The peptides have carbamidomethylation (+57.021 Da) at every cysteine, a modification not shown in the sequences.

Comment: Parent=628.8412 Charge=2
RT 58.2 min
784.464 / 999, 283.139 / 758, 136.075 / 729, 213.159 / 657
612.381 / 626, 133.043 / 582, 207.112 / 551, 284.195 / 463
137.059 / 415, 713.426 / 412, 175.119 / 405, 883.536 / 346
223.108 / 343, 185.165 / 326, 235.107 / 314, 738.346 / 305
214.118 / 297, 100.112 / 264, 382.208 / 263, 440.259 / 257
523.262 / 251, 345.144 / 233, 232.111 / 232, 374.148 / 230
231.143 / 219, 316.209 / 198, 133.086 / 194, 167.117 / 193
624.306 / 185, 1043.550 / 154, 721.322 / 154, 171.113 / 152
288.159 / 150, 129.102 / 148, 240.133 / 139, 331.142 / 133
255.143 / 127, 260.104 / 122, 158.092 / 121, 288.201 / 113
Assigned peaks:
| m/z | ion |
|---|---|
| 784.464 | y7 |
| 612.381 | y5 |
| 133.043 | immonium C(cam) |
| 713.426 | y6 |
| 175.119 | y1 |
| 883.536 | y8 |
| 214.118 | b2 |
| 374.148 | b3 |
| 1043.550 | y9 |
| 331.142 | internal-CVA |
| 158.092 | y1-17 |
| 288.201 | y2 |
Best hit: [+43.0058]-GLCVATPVQLR
P(correct): 80%
Runners-up: another sequence or form [20%]
Precursor neutral mass: 1255.668 Da

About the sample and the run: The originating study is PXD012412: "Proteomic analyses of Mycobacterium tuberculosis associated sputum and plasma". Species in the dataset: Mycobacterium tuberculosis and Homo sapiens. The sample was digested using trypsin. Peptides were fragmented with HCD and the spectra were recorded on Q Exactive.